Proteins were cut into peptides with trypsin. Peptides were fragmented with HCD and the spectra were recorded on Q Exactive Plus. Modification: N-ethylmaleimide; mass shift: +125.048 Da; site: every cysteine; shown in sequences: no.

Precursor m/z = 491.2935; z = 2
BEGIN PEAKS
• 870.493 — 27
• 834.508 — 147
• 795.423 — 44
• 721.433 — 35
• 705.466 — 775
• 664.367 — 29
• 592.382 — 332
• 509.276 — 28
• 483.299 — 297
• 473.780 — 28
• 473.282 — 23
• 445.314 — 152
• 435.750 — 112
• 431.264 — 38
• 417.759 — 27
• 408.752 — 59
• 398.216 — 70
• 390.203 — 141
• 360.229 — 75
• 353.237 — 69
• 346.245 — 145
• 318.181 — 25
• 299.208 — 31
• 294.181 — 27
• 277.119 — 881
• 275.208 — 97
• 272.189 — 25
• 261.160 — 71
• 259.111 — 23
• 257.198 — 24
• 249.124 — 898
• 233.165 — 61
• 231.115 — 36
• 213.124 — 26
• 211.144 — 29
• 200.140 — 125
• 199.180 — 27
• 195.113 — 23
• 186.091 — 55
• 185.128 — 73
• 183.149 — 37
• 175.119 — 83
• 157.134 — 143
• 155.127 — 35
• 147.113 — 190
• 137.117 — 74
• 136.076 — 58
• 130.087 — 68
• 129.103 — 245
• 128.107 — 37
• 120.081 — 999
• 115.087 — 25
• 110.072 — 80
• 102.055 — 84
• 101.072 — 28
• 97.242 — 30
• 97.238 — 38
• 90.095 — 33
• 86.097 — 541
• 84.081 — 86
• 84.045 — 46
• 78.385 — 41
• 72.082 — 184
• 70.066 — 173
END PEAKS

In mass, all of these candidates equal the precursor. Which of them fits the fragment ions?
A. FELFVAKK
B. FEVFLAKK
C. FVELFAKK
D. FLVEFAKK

A: FELFVAKK. Number of matched b and y ions: 11 for A, 8 for B, 5 for C and 8 for D.

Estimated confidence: 99%
Assigned peaks:
147.113  y1+
275.208  y2+
346.245  y3+
445.314  y4+
592.382  y5+
705.466  y6+
353.237  y6++
834.508  y7+
417.759  y7++
277.119  b2+
390.203  b3+
129.103  y1-H2O+
130.087  y1-NH3+
257.198  y2-H2O+
408.752  y7-H2O++
259.111  b2-H2O+
249.124  a2+
200.140  int AK
233.165  int LF-CO
261.160  int LF
299.208  int VAK
318.181  int FVA
360.229  int LFV
431.264  int LFVA
72.082  imm(V)
84.045  imm(E-H2O)
84.081  imm(K-NH3)
86.097  imm(L/I)
102.055  imm(E)
120.081  imm(F)